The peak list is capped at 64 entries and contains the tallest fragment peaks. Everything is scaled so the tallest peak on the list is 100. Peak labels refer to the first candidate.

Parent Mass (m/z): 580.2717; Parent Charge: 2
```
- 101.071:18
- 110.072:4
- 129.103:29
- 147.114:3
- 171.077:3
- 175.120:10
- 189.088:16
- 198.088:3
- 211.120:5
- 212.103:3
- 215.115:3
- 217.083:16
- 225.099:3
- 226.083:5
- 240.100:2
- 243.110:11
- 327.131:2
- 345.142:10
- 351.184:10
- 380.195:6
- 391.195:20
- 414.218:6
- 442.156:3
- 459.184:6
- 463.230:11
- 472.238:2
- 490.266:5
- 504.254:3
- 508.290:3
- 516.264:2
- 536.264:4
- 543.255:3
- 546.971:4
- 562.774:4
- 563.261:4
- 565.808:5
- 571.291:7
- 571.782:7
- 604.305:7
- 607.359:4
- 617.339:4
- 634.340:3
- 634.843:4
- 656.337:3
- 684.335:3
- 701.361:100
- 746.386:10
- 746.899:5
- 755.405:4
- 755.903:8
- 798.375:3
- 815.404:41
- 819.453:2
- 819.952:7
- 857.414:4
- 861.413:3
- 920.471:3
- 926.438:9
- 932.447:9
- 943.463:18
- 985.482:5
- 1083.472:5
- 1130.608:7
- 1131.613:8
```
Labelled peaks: imm. Q at 101.071, y1 at 175.120, a2 at 189.088, int NP at 212.103, int QN-28 at 215.115, b2 at 217.083, int QN at 243.110, b3-18 at 327.131, b3 at 345.142, y6^2+ at 351.184, y3 at 391.195, b4-17 at 442.156, b4 at 459.184, y8-18^2+ at 463.230, y8^2+ at 472.238, y4 at 490.266, y5 at 604.305, y6-17 at 684.335, y6 at 701.361, y7-17 at 798.375, y7 at 815.404, y8-17 at 926.438, y8 at 943.463
Best hit: SEQNPNVSER [confident]
PTMs: none
Theoretical neutral mass: 1158.5265 Da
Intensity explained: 60%
Cleavages seen: 7 of 9
Protein: Glutamine--tRNA ligase (glnS, Q727A5)
Residues: 2-11
Taxon: Nitratidesulfovibrio vulgaris
Residues the ladder does not order: S1-E2, S8-E9
Likely interfering peptide: ARADELSGGQR, 2+, precursor 580.30. Ions: y5 at 504.254, b5 at 543.255, y6 at 617.339, b6 at 656.337, y7 at 746.386, b9 at 857.414, y8 at 861.413, y9 at 932.447

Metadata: The study's record names Nitratidesulfovibrio vulgaris str. Hildenborough and Methanococcus maripaludis S2. Conditions of this sample: material: whole cells; medium: CCMA medium, anaerobic, 37 °C; time: stationary phase. Proteolytic enzyme: trypsin. Instrument and fragmentation method: Orbitrap Exploris 480, HCD.